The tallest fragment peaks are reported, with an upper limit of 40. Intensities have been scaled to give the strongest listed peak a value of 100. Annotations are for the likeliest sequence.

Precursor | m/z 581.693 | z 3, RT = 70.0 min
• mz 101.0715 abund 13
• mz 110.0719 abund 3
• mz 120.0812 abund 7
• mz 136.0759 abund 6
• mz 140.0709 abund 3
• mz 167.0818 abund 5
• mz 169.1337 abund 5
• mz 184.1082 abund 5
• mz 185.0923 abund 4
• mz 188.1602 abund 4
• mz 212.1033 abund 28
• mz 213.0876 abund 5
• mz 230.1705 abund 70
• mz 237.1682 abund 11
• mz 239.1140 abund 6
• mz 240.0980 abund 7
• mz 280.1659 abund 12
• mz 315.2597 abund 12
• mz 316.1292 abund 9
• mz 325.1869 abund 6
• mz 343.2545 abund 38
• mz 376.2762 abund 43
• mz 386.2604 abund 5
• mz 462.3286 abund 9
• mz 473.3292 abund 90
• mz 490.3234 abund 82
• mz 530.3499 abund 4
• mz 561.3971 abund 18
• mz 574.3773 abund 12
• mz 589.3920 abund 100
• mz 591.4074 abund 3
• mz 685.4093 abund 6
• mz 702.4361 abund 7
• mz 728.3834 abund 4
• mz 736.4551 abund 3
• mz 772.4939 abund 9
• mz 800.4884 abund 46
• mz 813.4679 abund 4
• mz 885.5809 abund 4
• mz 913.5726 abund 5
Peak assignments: {"376.28": "y(1)", "473.33": "y(2)", "237.17": "y(2)++", "574.38": "y(3)", "702.44": "y(4)", "343.25": "b(1)", "490.32": "b(2)", "589.39": "b(3)", "800.49": "b(5)", "913.57": "b(6)", "685.41": "y(4)-NH3", "813.47": "y(5)-NH3", "315.26": "a(1)", "462.33": "a(2)", "561.40": "a(3)", "772.49": "a(5)", "885.58": "a(6)", "184.11": "internal-PN-CO", "212.10": "internal-PN", "325.19": "internal-PNI", "101.07": "imm Q", "120.08": "imm F", "230.17": "cleaved tag"}
Candidate sequences:
1) [+229.1629]-LFVPNIQQTPK[+229.1629] | very high, 99%
Molecular formula: C76[13C]8H137N17[15N]2O20; Matched intensity: 88%; Bond coverage: 9 of 10; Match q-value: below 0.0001; Organism: Mus musculus; Neutral mass: 1742.057 Da; Order not shown by the fragments: P4-N5

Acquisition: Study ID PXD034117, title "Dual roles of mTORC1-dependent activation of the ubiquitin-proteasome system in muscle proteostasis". Species: Mus musculus. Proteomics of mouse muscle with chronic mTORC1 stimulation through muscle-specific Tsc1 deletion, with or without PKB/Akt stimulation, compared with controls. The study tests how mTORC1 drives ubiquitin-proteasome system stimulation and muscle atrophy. Conditions of this sample: material: skeletal muscle. Protein cleavage by trypsin. Acquired on Q Exactive HF.